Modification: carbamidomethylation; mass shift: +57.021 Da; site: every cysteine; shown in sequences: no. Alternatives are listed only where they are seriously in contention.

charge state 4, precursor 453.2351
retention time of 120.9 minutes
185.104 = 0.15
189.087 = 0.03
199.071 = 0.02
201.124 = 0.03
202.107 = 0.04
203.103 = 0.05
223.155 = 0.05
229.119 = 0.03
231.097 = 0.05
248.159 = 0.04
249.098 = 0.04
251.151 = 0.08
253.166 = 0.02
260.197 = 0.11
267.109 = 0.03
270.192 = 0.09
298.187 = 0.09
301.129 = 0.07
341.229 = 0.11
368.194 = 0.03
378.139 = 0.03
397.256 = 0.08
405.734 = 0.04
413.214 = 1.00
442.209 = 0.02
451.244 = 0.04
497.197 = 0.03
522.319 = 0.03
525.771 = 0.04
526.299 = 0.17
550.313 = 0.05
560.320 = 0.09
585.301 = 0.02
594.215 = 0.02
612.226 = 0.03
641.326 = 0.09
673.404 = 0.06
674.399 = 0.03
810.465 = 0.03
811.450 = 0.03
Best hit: (fo)-RIDLDTEEHIYHLK [80%]
Observed mass: 1808.911 Da
Ions assigned: 260.20 = y2 +LK, 397.26 = y3 +H, 560.32 = y4 +Y, 673.40 = y5 +I, 810.47 = y6 +H, 405.73 = y6^2, 585.30 = y9^2 +TEE, 185.10 = b1 +(fo)-R, 298.19 = b2 +I, 413.21 = b3 +D, 526.30 = b4 +L, 641.33 = b5 +D, 525.77 = y8-H2O^2, 270.19 = a2, 201.12 = internal-ID-CO, 203.10 = internal-TE-CO, 223.16 = internal-HI-CO, 229.12 = internal-ID, 231.10 = internal-TE, 249.10 = internal-EH-H2O, 251.15 = internal-HI, 267.11 = internal-EH, 301.13 = internal-YH, 497.20 = internal-TEEH

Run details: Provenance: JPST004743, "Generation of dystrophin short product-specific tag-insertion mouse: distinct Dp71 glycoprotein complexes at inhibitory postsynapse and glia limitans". Species: Mus musculus. The protein sample was treated with trypsin for digestion. Fragment spectra were generated by HCD and measured on Q Exactive.